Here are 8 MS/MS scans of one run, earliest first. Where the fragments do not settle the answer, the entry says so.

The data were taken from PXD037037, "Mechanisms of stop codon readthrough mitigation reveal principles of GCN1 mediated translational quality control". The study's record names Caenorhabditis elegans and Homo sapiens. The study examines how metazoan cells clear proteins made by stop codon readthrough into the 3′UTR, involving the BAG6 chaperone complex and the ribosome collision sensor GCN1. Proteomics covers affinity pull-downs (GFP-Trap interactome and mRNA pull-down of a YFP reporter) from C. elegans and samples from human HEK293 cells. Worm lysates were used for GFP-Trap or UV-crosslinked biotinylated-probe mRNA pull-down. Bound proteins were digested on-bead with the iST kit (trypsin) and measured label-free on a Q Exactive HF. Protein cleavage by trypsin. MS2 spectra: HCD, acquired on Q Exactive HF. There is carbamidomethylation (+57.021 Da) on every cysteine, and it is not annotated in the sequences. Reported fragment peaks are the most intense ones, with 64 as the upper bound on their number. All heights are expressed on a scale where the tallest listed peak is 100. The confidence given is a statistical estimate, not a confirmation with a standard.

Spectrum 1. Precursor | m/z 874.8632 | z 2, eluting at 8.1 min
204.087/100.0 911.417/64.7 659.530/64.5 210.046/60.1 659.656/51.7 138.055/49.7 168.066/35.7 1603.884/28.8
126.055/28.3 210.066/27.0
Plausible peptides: unassigned

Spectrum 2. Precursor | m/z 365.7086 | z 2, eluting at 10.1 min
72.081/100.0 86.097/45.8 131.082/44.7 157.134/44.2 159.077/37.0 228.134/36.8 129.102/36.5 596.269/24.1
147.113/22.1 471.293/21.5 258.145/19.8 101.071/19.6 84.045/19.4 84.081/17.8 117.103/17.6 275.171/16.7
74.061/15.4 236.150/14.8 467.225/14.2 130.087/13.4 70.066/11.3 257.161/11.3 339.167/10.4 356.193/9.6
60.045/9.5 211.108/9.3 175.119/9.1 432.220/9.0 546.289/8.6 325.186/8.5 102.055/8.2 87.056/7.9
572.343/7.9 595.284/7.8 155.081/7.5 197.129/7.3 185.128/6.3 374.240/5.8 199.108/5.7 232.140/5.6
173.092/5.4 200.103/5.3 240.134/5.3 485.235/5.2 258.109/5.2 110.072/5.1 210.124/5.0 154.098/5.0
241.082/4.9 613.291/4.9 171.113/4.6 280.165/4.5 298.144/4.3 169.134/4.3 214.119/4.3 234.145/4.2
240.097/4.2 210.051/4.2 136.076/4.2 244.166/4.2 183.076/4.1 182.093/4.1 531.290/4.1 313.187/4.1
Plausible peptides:
* SATPVQK: probable
Calculated mass: 729.4021 Da; Precursor error: +0.7 ppm; From protein: Nucleolar protein dao-5 (dao-5, Q9XVS4)
Explained peaks: a1+ at 60.05, imm(P) at 70.07, imm(V) at 72.08, imm(T) at 74.06, imm(Q-NH3) at 84.05, imm(K-NH3) at 84.08, imm(Q) at 101.07, y1-H2O+ at 129.10, y1-NH3+ at 130.09, a2+ at 131.08, y1+ at 147.11, b2+ at 159.08, y4++ at 236.15, y2-H2O+ at 257.16, y2-NH3+ at 258.15, y2+ at 275.17, y6-H2O++ at 313.19, int(PVQ) at 325.19, b4-H2O+ at 339.17, y3+ at 374.24, y4+ at 471.29, y5+ at 572.34

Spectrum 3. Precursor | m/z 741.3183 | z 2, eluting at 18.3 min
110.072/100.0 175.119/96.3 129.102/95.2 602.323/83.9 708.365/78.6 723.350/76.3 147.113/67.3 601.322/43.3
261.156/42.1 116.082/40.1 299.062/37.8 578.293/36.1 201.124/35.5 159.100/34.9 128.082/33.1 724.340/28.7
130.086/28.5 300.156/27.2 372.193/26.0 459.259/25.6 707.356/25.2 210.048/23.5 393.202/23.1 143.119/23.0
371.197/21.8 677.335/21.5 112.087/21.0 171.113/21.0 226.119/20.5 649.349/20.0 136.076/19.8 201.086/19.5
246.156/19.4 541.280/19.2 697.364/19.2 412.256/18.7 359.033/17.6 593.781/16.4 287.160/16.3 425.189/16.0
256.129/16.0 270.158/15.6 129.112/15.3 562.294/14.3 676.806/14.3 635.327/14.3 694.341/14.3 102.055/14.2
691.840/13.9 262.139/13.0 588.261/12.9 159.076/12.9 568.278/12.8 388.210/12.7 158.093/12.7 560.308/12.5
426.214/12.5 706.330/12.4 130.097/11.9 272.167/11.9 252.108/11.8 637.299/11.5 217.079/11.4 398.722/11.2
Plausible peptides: not identified

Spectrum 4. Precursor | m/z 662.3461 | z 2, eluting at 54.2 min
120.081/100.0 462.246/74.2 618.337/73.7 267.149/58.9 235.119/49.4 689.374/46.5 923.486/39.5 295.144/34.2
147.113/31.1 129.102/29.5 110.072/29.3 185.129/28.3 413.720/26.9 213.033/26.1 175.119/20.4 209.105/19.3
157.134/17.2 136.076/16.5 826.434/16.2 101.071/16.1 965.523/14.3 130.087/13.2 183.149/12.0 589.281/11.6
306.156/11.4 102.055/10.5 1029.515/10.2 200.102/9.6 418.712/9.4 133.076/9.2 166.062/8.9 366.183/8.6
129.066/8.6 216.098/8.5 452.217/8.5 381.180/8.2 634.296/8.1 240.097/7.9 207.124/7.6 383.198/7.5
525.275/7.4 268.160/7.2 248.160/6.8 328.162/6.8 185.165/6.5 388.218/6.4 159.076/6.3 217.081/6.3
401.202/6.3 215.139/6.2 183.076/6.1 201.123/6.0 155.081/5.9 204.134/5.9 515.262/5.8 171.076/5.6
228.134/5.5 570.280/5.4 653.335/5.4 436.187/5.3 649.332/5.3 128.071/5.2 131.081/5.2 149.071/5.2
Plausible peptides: no confident match

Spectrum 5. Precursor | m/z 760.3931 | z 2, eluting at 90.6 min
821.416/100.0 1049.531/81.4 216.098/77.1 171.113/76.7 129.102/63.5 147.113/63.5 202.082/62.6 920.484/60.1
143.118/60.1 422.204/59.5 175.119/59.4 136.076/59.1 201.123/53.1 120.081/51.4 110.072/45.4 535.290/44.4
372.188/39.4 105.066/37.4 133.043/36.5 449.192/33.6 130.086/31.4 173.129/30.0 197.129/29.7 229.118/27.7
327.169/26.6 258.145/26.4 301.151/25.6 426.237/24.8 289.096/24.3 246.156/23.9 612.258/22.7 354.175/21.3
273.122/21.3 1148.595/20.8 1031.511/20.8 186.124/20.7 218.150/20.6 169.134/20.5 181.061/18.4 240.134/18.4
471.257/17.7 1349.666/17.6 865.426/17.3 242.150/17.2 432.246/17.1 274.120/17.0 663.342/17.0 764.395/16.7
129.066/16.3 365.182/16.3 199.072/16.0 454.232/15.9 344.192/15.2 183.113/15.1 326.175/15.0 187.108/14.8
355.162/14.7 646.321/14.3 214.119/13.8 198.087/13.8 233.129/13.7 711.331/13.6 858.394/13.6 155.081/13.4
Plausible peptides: unassigned

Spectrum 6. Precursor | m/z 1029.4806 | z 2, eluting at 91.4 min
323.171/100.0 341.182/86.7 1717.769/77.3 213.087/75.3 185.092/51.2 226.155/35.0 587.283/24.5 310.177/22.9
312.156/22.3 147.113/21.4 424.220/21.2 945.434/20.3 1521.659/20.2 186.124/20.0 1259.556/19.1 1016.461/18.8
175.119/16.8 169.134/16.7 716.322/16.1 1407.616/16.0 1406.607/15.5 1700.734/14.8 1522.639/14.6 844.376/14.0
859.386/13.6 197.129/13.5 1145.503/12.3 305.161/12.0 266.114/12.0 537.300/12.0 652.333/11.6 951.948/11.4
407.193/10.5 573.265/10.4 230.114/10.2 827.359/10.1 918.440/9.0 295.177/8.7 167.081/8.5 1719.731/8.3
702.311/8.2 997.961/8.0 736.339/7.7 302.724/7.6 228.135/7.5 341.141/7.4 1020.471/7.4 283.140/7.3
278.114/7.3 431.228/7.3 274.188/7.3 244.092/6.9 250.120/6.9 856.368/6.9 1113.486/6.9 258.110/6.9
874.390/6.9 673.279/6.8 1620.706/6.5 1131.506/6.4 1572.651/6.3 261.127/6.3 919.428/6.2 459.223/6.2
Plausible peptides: unassigned

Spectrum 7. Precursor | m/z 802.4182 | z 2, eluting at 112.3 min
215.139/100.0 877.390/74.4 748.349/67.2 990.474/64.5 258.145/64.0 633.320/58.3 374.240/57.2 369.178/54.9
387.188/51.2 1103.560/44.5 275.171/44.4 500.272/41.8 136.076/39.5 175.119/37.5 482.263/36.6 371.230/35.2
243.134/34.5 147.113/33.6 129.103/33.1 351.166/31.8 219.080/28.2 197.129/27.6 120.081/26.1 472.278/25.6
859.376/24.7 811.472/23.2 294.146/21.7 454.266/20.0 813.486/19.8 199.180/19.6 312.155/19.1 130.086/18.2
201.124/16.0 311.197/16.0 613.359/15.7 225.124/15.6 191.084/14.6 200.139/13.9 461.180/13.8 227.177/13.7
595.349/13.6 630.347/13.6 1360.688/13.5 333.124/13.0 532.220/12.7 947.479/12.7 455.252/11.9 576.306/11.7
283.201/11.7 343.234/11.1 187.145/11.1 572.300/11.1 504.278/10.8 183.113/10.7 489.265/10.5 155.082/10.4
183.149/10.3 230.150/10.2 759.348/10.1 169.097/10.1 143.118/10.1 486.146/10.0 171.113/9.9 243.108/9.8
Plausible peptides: unknown

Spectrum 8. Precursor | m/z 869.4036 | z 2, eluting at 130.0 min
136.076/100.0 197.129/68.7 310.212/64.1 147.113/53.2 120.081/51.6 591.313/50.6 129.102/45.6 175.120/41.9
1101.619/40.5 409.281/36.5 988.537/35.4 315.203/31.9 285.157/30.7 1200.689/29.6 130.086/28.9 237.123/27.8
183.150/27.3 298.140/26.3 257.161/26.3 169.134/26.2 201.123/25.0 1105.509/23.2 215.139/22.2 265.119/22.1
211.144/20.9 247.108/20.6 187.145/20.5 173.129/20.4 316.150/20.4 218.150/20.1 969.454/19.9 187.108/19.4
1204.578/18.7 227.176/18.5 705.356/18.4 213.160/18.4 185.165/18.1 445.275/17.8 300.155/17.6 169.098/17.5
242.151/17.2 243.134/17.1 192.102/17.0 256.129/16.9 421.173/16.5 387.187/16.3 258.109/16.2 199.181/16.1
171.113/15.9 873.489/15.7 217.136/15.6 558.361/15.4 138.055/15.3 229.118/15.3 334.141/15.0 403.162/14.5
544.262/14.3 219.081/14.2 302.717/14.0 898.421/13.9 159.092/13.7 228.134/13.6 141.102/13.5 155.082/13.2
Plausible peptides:
* DSIAM[+15.9949]VDDGLNPFEAK: probable
Calculated mass: 1736.7927 Da; Precursor error: -0.0 ppm; From protein: GPI transamidase component GAB1 (pigu-1, Q22672)
Explained peaks: imm(F) at 120.08, y1-H2O+ at 129.10, y1-NH3+ at 130.09, y1+ at 147.11, y2-NH3+ at 201.12, y2+ at 218.15, int(GLN) at 285.16, b3-H2O+ at 298.14, b3+ at 316.15, b4+ at 387.19, y5+ at 591.31, y6+ at 705.36, b10-CH4SO+ at 969.45, y10+ at 1105.51, y11+ at 1204.58